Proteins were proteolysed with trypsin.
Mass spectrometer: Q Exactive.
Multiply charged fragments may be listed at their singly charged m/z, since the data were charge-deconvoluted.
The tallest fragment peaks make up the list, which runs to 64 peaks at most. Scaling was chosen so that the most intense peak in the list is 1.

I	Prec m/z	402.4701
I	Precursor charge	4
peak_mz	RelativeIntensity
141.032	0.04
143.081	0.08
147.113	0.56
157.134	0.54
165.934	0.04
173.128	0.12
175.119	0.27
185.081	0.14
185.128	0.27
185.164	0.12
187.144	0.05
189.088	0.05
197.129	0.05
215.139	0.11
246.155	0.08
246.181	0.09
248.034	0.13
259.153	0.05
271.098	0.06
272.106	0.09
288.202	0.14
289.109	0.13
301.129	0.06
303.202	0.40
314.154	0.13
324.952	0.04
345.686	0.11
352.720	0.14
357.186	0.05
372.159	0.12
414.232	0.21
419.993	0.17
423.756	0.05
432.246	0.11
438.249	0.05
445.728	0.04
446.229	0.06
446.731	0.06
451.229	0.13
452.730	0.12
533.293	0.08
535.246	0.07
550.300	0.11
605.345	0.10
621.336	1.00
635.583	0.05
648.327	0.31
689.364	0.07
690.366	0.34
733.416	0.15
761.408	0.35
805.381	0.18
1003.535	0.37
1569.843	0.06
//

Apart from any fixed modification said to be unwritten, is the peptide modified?
No, none.

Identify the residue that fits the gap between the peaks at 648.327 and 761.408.
The gap equals 113.081 and corresponds to leucine or isoleucine (L/I), which has a residue mass of 113.084.

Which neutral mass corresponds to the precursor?
The m/z less the proton mass (1.00728), all multiplied by 4, is 1605.851 Da.

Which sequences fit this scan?
IPHYHLIEATEGVK
Estimated confidence: 99%
Alternatives: none found

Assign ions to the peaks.
  147.113 y1
  246.181 y2
  301.129 internal-HY
  303.202 y3
  414.232 y4-H2O
  432.246 y4
  533.293 y5
  621.336 y11-H2O++
  648.327 b5
  733.416 a6
  761.408 b6
  1003.535 b8

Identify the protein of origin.
Omega-3 fatty acid desaturase fat-1 (fat-1, Q9NEQ0), residues 333 to 346.